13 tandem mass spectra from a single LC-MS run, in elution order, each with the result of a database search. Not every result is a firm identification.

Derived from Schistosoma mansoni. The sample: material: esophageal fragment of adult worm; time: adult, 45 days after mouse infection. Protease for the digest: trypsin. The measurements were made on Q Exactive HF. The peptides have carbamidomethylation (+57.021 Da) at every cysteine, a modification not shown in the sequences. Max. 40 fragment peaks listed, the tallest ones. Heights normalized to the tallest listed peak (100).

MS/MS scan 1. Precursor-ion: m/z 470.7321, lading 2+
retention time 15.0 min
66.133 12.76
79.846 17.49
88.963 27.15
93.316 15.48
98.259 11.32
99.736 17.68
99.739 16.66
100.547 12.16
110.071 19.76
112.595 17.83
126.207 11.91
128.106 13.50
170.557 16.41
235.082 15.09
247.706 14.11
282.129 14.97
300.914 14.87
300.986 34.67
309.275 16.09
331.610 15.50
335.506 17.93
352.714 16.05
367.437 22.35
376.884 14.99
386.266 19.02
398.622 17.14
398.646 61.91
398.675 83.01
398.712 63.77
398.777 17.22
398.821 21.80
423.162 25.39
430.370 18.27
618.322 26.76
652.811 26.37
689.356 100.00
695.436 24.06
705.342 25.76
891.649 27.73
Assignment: NHAENISR, probable, 90%
Modified residues: none; Formula: C37H61N15O14; Calculated monoisotopic mass: 939.4522 Da; Precursor mass error: -2.8 ppm; Share of listed intensity explained: 17%; From protein: Alpha-1,4 glucan phosphorylase (A0A3Q0KNL7); Organism: Schistosoma mansoni; Observed mass: 939.450 Da
Explained peaks:
110.071  H immonium
235.082  b2-NH3
618.322  y5
689.356  y6

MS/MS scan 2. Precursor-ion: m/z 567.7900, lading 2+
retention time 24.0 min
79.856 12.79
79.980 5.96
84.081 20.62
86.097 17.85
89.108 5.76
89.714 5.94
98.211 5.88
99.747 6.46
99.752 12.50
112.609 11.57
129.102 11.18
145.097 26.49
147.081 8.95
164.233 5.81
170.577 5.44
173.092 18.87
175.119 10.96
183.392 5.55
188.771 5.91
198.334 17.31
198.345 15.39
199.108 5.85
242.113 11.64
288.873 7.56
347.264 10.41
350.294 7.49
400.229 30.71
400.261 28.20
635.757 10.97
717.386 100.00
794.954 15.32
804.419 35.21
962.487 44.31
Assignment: TASASPSLGTSR, probable, 90%
Modified residues: none; Formula: C45H79N15O19; Calculated monoisotopic mass: 1133.5677 Da; Precursor mass error: -2.0 ppm; Share of listed intensity explained: 49%; Observed mass: 1133.565 Da
Explained peaks:
86.097  L/I immonium
145.097  a2
173.092  b2
175.119  y1
242.113  b3-H2O
717.386  y7
804.419  y8
962.487  y10

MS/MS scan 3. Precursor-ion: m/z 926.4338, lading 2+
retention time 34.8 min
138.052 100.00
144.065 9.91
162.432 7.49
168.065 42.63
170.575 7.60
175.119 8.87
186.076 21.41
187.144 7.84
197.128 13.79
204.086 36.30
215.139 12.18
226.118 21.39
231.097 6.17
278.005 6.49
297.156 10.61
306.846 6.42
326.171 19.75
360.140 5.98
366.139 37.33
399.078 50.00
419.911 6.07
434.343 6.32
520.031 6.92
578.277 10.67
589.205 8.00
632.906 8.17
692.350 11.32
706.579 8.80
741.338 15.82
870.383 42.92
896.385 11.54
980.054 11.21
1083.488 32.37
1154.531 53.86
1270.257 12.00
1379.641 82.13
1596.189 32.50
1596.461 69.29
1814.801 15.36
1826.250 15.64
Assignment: LTEEPQANVEYSEQSK, probable, 90%
Modified residues: none; Formula: C78H122N20O32; Calculated monoisotopic mass: 1850.8534 Da; Precursor mass error: -0.2 ppm; Share of listed intensity explained: 34%; From protein: PDZ domain-containing protein (A0A5K4F5C9); Organism: Schistosoma mansoni; Observed mass: 1850.853 Da
Explained peaks:
187.144  a2
197.128  b2-H2O
215.139  b2
297.156  int. PQA
326.171  b3-H2O
360.140  int. TEE
578.277  y5
741.338  y6
870.383  y7
1083.488  y9
1154.531  y10
1379.641  y12

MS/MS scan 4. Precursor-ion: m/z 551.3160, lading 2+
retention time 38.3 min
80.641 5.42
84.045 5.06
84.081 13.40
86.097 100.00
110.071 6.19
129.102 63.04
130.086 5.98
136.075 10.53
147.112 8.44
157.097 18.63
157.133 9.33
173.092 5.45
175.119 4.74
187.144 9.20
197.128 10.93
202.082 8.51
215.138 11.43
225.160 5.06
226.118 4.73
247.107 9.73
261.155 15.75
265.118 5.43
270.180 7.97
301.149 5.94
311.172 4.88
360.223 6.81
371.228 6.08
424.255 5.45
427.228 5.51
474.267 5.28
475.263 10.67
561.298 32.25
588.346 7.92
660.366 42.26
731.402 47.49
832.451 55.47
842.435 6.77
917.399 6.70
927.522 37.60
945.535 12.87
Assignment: GVLTAVSNVNK, confident, 99%
Modified residues: none; Formula: C47H84N14O16; Calculated monoisotopic mass: 1100.6190 Da; Precursor mass error: -1.4 ppm; Share of listed intensity explained: 83%; Observed mass: 1100.617 Da
Explained peaks:
84.081  K-NH3 immonium
86.097  L/I immonium
129.102  a2
130.086  y1-NH3
147.112  y1
157.097  b2
173.092  int. TA
187.144  int. LT-CO
197.128  int. LT-H2O
202.082  int. SN
215.138  int. LT
261.155  y2
270.180  b3
301.149  int. VSN
360.223  y3
371.228  b4
424.255  b5-H2O
474.267  y4
561.298  y5
660.366  y6
731.402  y7
832.451  y8
927.522  y9-H2O
945.535  y9

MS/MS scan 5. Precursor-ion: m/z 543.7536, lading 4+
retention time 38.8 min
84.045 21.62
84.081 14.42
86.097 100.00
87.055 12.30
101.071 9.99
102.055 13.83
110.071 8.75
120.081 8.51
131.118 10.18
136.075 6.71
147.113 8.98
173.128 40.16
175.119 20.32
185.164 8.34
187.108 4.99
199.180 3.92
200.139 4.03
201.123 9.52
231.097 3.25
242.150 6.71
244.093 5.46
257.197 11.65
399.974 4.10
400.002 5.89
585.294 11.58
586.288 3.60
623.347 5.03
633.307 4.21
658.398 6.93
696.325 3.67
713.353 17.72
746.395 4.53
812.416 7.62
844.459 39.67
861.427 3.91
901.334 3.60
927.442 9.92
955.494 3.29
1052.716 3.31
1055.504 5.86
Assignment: SIEETSNENIQDVQCIHR, probable, 90%
Modified residues: only the fixed ones; Formula: C87H142N28O35S; Calculated monoisotopic mass: 2170.9913 Da; Precursor mass error: -2.8 ppm; Share of listed intensity explained: 65%; From protein: Erythrocyte membrane protein, putative (A0A5K4F7L8); Organism: Schistosoma mansoni; Observed mass: 2170.985 Da
Explained peaks:
84.045  E-H2O immonium
86.097  L/I immonium
87.055  N immonium
101.071  Q immonium
102.055  E immonium
110.071  H immonium
173.128  a2
175.119  y1
201.123  b2
231.097  int. ET
242.150  int. IQ
244.093  int. NE
585.294  y4
633.307  y10-NH3++
696.325  y5-NH3
713.353  y5
812.416  y6
927.442  y7
1055.504  y8

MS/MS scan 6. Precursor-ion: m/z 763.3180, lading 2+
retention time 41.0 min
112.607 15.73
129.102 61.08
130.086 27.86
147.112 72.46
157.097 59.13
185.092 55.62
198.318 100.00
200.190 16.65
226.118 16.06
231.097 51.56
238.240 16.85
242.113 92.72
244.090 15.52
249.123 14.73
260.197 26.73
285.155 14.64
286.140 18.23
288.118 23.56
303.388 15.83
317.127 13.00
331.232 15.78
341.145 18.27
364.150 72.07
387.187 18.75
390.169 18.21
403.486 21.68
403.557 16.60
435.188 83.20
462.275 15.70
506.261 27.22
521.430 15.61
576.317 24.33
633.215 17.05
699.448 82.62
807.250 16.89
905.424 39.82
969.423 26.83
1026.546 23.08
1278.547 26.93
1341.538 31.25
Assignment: SPGADEM[Oxidation]MDNMALK, possible, 60%; alternatively SPGADEMM[Oxidation]DNMALK, possible, 40%
From protein: Uncharacterized protein (C4Q310); Organism: Schistosoma mansoni; Observed mass: 1524.621 Da
Explained peaks (best match):
129.102  y1-H2O
130.086  y1-NH3
147.112  y1
157.097  a2
185.092  b2
226.118  int. PGA
242.113  b3
244.090  int. GAD
260.197  y2
317.127  int. NMA
331.232  y3
341.145  int. PGAD
462.275  y4
576.317  y5
905.424  y8-CH4SO
969.423  y8
1341.538  y12

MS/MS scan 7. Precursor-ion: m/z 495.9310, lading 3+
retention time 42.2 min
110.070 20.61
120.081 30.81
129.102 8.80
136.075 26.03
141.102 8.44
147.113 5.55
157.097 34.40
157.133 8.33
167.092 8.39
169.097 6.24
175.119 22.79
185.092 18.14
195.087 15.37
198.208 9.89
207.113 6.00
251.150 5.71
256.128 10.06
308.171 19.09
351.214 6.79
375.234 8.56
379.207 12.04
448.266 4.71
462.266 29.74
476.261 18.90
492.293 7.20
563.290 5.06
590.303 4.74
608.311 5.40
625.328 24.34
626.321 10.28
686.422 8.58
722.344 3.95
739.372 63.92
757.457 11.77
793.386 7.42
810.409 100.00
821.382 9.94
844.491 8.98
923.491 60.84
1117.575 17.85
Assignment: SPAIGHLANYSSIR, confident, 99%
Modified residues: none; Formula: C65H104N20O20; Calculated monoisotopic mass: 1484.7736 Da; Precursor mass error: -1.6 ppm; Share of listed intensity explained: 79%; Observed mass: 1484.771 Da
Explained peaks:
110.070  H immonium
136.075  Y immonium
141.102  int. PA-CO
157.097  a2
167.092  int. GH-CO
169.097  int. PA
175.119  y1
185.092  b2
195.087  int. GH
251.150  int. HL
256.128  b3
308.171  int. IGH
375.234  y3
379.207  int. AIGH
462.266  y4
476.261  int. PAIGH
563.290  b6
625.328  y5
722.344  y6-NH3
739.372  y6
793.386  y7-NH3
810.409  y7
923.491  y8
1117.575  y10

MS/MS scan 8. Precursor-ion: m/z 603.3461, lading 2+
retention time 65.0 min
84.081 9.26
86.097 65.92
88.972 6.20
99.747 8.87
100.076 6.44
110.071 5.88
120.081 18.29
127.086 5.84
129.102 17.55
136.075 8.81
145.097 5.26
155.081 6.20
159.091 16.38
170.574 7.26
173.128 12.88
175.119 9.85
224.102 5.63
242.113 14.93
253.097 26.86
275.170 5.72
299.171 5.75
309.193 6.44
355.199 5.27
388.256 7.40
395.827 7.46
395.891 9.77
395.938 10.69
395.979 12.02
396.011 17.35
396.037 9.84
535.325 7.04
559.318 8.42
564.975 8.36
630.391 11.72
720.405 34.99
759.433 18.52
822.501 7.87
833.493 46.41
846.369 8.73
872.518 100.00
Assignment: ATSILNAFLQK, confident, 99%
Modified residues: none; Formula: C55H92N14O16; Calculated monoisotopic mass: 1204.6816 Da; Precursor mass error: -3.3 ppm; Share of listed intensity explained: 42%; From protein: protein kinase C (A0A3Q0KJD6); Organism: Schistosoma mansoni; Observed mass: 1204.678 Da
Explained peaks:
84.081  K-NH3 immonium
86.097  L/I immonium
120.081  F immonium
129.102  y1-H2O
145.097  a2
155.081  b2-H2O
242.113  b3-H2O
275.170  y2
299.171  int. LNA
355.199  b4-H2O
388.256  y3
535.325  y4
559.318  y10-NH3++
720.405  y6
833.493  y7

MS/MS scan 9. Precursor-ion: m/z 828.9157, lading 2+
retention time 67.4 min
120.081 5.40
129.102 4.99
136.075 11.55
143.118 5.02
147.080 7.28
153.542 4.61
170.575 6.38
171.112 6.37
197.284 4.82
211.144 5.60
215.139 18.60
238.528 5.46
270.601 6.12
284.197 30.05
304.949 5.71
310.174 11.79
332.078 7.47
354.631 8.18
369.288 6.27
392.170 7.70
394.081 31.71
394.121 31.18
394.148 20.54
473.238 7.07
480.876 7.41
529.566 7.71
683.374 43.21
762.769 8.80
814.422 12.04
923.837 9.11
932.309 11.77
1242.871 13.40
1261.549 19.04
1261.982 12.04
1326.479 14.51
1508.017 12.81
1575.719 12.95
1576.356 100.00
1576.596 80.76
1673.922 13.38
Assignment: LGIITDDDMPLYYK, probable, 90%
Modified residues: none; Formula: C76H117N15O24S; Calculated monoisotopic mass: 1655.8117 Da; Precursor mass error: +3.1 ppm; Share of listed intensity explained: 21%; Observed mass: 1655.817 Da
Explained peaks:
129.102  y1-H2O
136.075  Y immonium
143.118  a2
171.112  b2
284.197  b3
310.174  y2
473.238  y3
683.374  y5
814.422  y6

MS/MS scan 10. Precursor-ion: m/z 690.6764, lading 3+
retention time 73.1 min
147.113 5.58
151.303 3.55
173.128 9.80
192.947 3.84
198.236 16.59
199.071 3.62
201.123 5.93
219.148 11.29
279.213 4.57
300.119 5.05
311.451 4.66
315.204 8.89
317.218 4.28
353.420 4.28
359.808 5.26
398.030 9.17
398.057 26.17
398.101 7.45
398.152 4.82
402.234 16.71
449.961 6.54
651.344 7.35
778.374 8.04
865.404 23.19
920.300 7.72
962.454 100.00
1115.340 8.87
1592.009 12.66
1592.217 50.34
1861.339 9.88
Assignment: FVGSFIQSLEPSDFNSPAK, probable, 90%
Modified residues: none; Formula: C95H140N22O30; Calculated monoisotopic mass: 2069.0106 Da; Precursor mass error: -1.5 ppm; Share of listed intensity explained: 48%; From protein: Mesencephalic astrocyte-derived neurotrophic factor homolog (G4VJE7); Organism: Schistosoma mansoni; Observed mass: 2069.007 Da
Explained peaks:
147.113  y1
201.123  y2-NH3
219.148  a2
300.119  int. PSD
315.204  y3
402.234  y4
651.344  b6
778.374  y7
865.404  y8
962.454  y9

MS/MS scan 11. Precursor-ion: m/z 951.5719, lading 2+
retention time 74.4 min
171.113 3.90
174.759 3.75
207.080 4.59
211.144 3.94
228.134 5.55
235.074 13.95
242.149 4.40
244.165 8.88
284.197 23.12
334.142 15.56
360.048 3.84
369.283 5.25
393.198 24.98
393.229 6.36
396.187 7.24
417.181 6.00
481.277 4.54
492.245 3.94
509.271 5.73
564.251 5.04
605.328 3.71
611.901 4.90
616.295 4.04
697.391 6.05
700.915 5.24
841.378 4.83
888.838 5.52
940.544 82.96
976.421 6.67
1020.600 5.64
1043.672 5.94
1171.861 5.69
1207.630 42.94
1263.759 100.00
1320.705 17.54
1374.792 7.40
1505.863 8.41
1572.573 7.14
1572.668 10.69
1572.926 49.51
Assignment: LGLINQPLLPASLSLQPK, probable, 90%
Modified residues: none; Formula: C88H152N22O24; Calculated monoisotopic mass: 1901.1350 Da; Precursor mass error: -3.0 ppm; Share of listed intensity explained: 46%; From protein: cGMP-dependent protein kinase 1 (cGK1, E7BBH9); Organism: Schistosoma mansoni; Observed mass: 1901.129 Da
Explained peaks:
171.113  b2
211.144  int. PL
228.134  int. IN
242.149  int. LQ
244.165  y2
284.197  b3
940.544  y9
1263.759  y12
1374.792  y13-NH3
1505.863  y14

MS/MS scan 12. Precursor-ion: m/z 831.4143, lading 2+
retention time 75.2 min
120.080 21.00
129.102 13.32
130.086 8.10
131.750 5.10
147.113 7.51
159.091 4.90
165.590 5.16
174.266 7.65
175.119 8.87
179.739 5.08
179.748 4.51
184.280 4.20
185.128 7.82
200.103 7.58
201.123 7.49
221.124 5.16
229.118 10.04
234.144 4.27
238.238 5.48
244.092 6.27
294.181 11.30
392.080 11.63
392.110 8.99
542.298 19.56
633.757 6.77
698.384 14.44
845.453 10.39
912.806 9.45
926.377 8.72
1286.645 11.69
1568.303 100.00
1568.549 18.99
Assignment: IAQDLEM[Oxidation]FGVTFFK, probable, 90%
Modified residues: oxidation on M7; Formula: C78H116N16O22S; Calculated monoisotopic mass: 1660.8171 Da; Precursor mass error: -1.8 ppm; Share of listed intensity explained: 30%; From protein: Putative merlin/moesin/ezrin/radixin (G4VND1); Organism: Schistosoma mansoni; Observed mass: 1660.814 Da
Explained peaks:
120.080  F immonium
129.102  y1-H2O
130.086  y1-NH3
147.113  y1
185.128  b2
294.181  y2
542.298  y4
698.384  y6
845.453  y7

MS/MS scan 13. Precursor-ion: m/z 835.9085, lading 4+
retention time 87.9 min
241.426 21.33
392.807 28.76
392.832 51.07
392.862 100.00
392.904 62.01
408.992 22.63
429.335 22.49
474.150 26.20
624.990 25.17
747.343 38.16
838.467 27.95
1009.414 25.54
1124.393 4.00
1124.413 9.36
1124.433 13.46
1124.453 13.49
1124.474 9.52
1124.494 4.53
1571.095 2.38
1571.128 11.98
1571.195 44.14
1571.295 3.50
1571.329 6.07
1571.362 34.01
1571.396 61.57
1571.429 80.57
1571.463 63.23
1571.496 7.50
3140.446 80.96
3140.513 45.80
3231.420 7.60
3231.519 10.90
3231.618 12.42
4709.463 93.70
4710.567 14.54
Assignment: LLVQTDPALYSFINQGELTIDGVDDSEEMK, possible, 60%
Observed mass: 3339.605 Da
Explained peaks:
838.467  b8
1009.414  y9
1124.433  y10